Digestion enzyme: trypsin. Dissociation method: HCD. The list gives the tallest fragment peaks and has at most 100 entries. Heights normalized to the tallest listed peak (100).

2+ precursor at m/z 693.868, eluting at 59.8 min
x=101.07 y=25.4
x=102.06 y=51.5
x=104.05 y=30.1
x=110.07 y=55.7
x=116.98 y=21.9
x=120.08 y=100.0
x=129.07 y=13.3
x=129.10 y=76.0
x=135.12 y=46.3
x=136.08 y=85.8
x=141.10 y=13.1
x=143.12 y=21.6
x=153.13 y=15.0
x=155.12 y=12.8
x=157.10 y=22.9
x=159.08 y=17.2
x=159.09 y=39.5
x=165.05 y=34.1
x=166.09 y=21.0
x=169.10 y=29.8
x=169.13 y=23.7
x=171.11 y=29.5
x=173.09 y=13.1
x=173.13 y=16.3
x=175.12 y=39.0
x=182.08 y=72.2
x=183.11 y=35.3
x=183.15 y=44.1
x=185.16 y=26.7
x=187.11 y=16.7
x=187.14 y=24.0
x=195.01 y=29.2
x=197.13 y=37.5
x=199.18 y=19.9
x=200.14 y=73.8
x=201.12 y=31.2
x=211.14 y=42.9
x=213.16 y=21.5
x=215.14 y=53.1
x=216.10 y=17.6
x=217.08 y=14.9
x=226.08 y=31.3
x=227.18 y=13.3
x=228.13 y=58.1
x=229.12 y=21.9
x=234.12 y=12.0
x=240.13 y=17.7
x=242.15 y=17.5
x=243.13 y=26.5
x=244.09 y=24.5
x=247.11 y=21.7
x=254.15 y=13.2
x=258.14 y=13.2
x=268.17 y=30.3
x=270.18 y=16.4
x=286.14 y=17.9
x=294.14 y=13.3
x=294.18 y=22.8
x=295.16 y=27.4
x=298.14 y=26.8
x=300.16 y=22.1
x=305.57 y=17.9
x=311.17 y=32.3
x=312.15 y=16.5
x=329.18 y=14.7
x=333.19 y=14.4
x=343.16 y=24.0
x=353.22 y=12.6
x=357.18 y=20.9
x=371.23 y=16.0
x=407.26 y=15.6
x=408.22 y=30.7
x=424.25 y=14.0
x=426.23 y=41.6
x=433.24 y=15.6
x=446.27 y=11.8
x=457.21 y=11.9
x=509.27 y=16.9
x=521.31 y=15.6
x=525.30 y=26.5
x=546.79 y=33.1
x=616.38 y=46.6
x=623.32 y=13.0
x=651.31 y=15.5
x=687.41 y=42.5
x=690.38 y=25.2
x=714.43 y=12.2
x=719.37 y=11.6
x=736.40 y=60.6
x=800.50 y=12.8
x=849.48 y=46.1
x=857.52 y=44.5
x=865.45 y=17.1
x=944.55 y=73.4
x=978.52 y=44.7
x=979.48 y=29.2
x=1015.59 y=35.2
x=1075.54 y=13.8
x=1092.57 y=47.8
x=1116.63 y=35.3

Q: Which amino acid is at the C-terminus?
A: Tyrosine (Y).

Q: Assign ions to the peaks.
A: 182.08 (y1 +Y), 295.16 (y2 +L), 211.14 (b2 +IP), 407.26 (b4 +PV), 521.31 (b5 +N), 736.40 (b7 +TN), 849.48 (b8 +L), 978.52 (b9 +E), 1092.57 (b10 +N), 719.37 (b7-NH3), 1075.54 (b10-NH3), 183.15 (a2), 102.06 (E immonium), 136.08 (Y immonium)

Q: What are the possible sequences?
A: IPPVNTNLENLY - confident, 99%

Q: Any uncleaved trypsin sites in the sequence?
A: Count: 0.

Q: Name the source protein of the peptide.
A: Fibromodulin (Fmod, P50608), residues 308 to 319.

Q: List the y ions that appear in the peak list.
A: y1 and y2.

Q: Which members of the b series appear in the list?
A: b2, b4, b5, b7, b8, b9 and b10.